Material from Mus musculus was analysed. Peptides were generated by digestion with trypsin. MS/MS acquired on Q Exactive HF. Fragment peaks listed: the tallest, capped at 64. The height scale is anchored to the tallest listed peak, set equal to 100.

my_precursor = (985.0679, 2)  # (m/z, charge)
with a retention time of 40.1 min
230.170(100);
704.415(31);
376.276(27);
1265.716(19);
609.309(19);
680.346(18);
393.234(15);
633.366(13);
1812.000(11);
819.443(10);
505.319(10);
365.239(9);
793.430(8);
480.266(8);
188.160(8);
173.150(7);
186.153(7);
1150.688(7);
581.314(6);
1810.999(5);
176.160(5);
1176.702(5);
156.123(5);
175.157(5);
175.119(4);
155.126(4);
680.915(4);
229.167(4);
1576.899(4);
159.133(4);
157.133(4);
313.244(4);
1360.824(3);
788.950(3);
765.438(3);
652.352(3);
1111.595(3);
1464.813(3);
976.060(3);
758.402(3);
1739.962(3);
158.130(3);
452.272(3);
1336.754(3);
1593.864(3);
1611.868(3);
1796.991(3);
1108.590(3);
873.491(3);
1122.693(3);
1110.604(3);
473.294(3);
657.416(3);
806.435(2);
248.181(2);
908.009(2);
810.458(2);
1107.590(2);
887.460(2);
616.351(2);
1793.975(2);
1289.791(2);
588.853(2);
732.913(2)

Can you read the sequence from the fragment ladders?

Precursor m/z 985.0679 at 2+ works out to 1968.121 Da neutral mass.

Series: y; read from: C-terminus; start: water plus a proton (19.018):
y1 376.276: +357.258 = K(+229.16)
y2 505.319: +129.043 = E
y4 704.415: +199.096 = a gap that may be A + Q (this step gives no order)
y5 819.443: +115.028 = D
y6 1176.702: +357.259 = K(+229.16)
y7 1289.791: +113.089 = L/I
y8 1360.824: +71.033 = A
y10 1576.899: +216.075 = a gap that may be D + T, or E + S (this step gives no order)
Whole peptide (MH+) minus the last y ion: 392.23 = Y with the terminal +229.16

b series, N-terminal residue first, counted from a proton (1.007):
b1 393.234: +392.227 = Y with the terminal +229.16
b2 480.266: +87.032 = S
b3 609.309: +129.043 = E
b4 680.346: +71.037 = A
b5 793.430: +113.084 = L/I
b6 1150.688: +357.258 = K(+229.16)
b7 1265.716: +115.028 = D
b8 1336.754: +71.038 = A
b9 1464.813: +128.059 = Q
b10 1593.864: +129.051 = E
Mass difference, last b ion to MH+ minus H2O: 357.25 = K(+229.16)

(+229.16)-YSEALK(+229.16)DAQEK(+229.16) matches; calculated mass 1968.114 Da. The steps do not tell L from I, so the letters chosen there are not shown by the ladders.

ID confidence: 0.99
Fragment assignments:
y1+	376.276
y2+	505.319
y4+	704.415
y5+	819.443
y6+	1176.702
y6++	588.853
y7+	1289.791
y8+	1360.824
y8++	680.915
y10+	1576.899
y10++	788.950
b1+	393.234
b2+	480.266
b3+	609.309
b4+	680.346
b5+	793.430
b6+	1150.688
b7+	1265.716
b8+	1336.754
b9+	1464.813
b9++	732.913
b10+	1593.864
y3-NH3+	616.351
a1+	365.239
a2+	452.272
a3+	581.314
a4+	652.352
a5+	765.438
a6+	1122.693
precursor-H2O++	976.060
internal K(+229.16)D	473.294
internal ALK(+229.16)D	657.416
whole tag	230.170